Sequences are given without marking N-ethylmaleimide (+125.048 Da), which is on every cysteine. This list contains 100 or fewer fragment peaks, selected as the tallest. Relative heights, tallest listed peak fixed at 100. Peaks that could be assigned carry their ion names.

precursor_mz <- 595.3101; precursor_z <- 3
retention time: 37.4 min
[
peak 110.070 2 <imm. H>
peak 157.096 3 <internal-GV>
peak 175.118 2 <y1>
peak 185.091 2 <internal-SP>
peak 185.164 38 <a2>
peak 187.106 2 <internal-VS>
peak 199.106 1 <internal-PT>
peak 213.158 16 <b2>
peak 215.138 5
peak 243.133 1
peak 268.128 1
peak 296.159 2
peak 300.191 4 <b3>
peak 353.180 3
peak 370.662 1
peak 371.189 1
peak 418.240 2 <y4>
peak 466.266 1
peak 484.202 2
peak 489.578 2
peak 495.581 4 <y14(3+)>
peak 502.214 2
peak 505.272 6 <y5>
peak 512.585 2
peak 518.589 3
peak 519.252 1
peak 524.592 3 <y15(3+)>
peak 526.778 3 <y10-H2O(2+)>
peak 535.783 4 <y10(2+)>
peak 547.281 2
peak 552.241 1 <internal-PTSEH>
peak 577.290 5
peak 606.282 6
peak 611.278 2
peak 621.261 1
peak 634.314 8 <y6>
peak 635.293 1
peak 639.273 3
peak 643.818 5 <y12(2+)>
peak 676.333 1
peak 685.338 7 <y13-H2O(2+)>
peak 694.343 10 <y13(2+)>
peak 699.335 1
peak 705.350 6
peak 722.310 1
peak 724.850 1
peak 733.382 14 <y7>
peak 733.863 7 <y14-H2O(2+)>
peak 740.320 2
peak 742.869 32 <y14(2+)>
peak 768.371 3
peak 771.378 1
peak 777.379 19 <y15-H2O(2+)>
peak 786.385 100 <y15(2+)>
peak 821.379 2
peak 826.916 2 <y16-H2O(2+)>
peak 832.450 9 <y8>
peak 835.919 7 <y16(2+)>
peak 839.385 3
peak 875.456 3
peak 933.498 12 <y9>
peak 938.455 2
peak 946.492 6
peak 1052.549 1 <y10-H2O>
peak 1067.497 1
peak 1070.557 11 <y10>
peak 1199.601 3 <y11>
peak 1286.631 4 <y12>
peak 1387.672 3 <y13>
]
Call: LVSPTSEHTVVESSGVR
Reliability: 99%
Runners-up: none close
Modifications: none
Error: -1.5 ppm
Intensity explained: 81%
Bond coverage: 14 of 16
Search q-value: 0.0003
Measured neutral mass: 1782.908 Da

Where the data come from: The study's record names Yarrowia lipolytica and Rhodotorula toruloides. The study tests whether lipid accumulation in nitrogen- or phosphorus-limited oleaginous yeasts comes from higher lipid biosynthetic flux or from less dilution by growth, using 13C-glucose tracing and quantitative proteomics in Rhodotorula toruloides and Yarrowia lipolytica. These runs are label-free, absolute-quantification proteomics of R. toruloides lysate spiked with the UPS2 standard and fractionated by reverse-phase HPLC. Sample details: strain: IFO0880; material: cells; method: label-free data-dependent acquisition, Orbitrap Fusion Lumos. Proteolysis was carried out with trypsin. Fragmented using HCD.